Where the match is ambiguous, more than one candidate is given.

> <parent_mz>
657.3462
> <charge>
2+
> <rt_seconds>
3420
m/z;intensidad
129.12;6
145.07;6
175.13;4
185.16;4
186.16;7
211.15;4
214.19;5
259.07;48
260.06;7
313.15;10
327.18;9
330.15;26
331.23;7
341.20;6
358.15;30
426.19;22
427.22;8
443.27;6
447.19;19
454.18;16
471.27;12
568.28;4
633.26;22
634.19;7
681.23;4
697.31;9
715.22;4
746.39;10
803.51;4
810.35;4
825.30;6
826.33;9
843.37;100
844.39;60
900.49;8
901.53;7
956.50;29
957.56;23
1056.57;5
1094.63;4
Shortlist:
1. SGNVLPLWGNEK 0.99
Formula: C59H92N16O18
Calculated monoisotopic mass: 1312.6776 Da
Intensity explained: 73%
Cleavages seen: 7 of 11
Annotated peaks: y1-18 at 129.12, b2 at 145.07, b3 at 259.07, a4 at 330.15, b4-17 at 341.20, b4 at 358.15, a5 at 443.27, y4 at 447.19, b5-17 at 454.18, b5 at 471.27, b6 at 568.28, y5 at 633.26, y5 isotope at 634.19, b7 at 681.23, y6 at 746.39, y7-18 at 825.30, y7-17 at 826.33, y7 at 843.37, y7 isotope at 844.39, y8 at 956.50

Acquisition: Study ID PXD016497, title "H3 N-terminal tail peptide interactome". Sampled organism(s): Xenopus laevis. The sample: material: egg extract; extract: biotinylated H3.3 N-terminal tail peptide pull-down, streptavidin beads. Protease for the digest: trypsin. Spectra from Orbitrap Fusion, fragmentation method HCD. MS2 resolution: low (0.5 m/z tolerance).